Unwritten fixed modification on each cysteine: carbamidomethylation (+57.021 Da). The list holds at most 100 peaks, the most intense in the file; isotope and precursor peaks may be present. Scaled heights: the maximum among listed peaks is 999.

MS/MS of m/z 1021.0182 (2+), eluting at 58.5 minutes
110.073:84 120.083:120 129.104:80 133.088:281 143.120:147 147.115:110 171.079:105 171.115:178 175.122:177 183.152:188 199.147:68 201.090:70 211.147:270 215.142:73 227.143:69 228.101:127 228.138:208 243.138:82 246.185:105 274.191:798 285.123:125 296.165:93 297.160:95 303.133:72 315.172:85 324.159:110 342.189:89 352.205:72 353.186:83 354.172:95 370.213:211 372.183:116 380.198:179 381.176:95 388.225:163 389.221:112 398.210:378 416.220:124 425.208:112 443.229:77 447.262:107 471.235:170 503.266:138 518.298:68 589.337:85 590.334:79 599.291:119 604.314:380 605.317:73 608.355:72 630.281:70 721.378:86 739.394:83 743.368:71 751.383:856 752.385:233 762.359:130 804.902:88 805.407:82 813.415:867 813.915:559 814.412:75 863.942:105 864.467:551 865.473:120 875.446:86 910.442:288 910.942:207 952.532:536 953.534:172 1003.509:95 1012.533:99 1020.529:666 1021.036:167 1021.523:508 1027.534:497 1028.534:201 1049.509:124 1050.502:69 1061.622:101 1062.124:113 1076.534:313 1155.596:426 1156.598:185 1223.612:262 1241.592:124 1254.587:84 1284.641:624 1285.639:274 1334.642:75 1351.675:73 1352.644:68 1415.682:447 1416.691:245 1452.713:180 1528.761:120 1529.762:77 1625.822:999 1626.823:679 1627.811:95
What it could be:
- GLGSTPLMEQYIFTNDVR: 99%
Elemental formula: C90H141N23O29S | Precursor error: +11.4 ppm | Intensity explained: 62% | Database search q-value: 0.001 | Protein: DhaKLM operon coactivator DhaQ (CKN69_02455, A0A4R9CMS6) | Location: 260-277 | Observed mass: 2040.022 Da | Cleavage: one end was not made by the enzyme | Order taken from the database: G1-L2
Fragment assignments: immonium F at 120.083; a2+ at 143.120; b2+ at 171.115; y1+ at 175.122; internal PL-CO at 183.152; internal PL at 211.147; b3+ at 228.138; y2+ at 274.191; b4-H2O+ at 297.160; b4+ at 315.172; internal PLM at 342.189; a5+ at 388.225; y3+ at 389.221; b5-H2O+ at 398.210; b5+ at 416.220; internal PLME at 471.235; y4+ at 503.266; internal PLMEQ at 599.291; y5+ at 604.314; y5+ M+1 at 605.317; b7-H2O+ at 608.355; b8-H2O+ at 739.394; y6+ at 751.383; y6+ M+1 at 752.385; internal PLMEQY at 762.359; y13-NH3++ at 804.902; y13-NH3++ M+1 at 805.407; y13++ at 813.415; y13++ M+1 at 813.915; y13++ M+2 at 814.412; y14++ at 863.942; y7+ at 864.467; y7+ M+1 at 865.473; y8+ at 1027.534; y8+ M+1 at 1028.534; y9+ at 1155.596; y9+ M+1 at 1156.598; y10+ at 1284.641; y10+ M+1 at 1285.639; y11+ at 1415.682; y11+ M+1 at 1416.691; y12+ at 1528.761; y12+ M+1 at 1529.762; y13+ at 1625.822; y13+ M+1 at 1626.823

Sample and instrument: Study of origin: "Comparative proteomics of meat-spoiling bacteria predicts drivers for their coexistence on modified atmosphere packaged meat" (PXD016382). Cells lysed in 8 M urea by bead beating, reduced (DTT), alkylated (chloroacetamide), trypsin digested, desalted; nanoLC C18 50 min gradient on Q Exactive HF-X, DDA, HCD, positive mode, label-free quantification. Protease for the digest: trypsin. For these measurements the instrument was Q Exactive HF-X and fragmentation was done by HCD.